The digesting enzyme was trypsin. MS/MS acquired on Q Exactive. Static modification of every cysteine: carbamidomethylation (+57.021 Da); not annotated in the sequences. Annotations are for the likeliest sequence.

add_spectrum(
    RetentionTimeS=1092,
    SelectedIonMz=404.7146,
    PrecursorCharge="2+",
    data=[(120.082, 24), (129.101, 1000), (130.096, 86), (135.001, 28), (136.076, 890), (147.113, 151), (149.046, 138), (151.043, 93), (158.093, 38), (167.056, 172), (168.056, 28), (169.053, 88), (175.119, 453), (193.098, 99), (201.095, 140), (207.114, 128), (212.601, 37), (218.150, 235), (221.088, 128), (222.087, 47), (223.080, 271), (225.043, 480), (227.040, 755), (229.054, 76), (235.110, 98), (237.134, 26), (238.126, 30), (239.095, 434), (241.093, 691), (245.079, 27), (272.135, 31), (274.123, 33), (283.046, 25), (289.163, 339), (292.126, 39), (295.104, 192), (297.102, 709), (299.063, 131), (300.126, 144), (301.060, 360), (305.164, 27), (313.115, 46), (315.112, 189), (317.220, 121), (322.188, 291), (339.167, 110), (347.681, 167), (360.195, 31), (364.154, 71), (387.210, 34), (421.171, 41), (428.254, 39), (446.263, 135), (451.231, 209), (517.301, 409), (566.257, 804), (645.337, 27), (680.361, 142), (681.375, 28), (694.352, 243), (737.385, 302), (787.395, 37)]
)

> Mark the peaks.
147.11: y1 | 218.15: y2 | 317.22: y3 | 446.26: y4 | 517.30: y5 | 680.36: y6 | 737.39: y7 | 292.13: b3 | 428.25: y4-H2O | 360.20: y7-H2O 2+ | 274.12: b3-H2O | 364.15: internal YAE | 421.17: internal GYAE | 136.08: Imm-Y

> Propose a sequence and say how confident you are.
AGYAEVAK, 99%

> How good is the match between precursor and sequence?
With a calculated m/z of 404.7136, the error comes to +2.4 ppm.

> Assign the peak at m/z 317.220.
m/z 317.220 is y3: the last 3 residues (VAK), charge 1+.

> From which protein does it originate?
3-dehydroquinate synthase (aroB, Q57AM9), residues 190 to 197.